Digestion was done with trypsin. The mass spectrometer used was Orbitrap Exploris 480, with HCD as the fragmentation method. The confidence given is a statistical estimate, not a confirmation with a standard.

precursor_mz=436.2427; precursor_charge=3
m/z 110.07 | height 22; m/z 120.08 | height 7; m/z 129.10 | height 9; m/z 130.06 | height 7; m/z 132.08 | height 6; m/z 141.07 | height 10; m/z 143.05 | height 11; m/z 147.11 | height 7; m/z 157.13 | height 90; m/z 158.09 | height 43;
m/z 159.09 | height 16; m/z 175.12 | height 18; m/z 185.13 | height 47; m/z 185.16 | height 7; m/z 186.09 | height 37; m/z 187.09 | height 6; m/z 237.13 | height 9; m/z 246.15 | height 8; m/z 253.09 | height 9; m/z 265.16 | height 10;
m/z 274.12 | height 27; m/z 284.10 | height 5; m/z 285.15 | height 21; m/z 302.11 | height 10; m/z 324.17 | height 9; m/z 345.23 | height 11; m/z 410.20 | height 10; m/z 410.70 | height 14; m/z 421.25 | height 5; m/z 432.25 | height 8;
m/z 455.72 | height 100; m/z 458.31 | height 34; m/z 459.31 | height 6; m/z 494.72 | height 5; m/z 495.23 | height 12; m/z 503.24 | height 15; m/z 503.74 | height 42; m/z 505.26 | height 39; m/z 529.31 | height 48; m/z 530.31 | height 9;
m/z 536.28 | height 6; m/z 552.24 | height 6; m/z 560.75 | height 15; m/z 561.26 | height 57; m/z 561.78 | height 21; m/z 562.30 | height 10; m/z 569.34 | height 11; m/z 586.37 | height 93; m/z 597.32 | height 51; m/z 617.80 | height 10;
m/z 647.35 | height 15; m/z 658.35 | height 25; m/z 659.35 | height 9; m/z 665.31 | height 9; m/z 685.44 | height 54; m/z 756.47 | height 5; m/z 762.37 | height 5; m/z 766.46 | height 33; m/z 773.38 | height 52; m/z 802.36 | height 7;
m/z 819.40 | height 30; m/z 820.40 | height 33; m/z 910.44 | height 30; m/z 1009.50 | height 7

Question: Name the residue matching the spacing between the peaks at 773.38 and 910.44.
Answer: The difference is 137.06, which corresponds to histidine (H), residue mass 137.06.

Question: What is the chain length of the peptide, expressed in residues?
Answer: It has 12 residues.

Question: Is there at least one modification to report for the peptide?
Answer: No.

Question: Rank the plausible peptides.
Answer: IAIVHDEPGVTR [0.99]

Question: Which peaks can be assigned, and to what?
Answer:
175.12,y1
432.25,y4
529.31,y5
265.16,y5++
658.35,y6
773.38,y7
910.44,y8
455.72,y8++
1009.50,y9
505.26,y9++
597.32,y11++
185.13,b2
158.09,y1-NH3
157.13,a2
237.13,int VH
253.09,int HD
421.25,int AIVH
110.07,imm H

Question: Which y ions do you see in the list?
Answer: y1, y4, y5, y6, y7, y8, y9 and y11.

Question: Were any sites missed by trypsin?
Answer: None.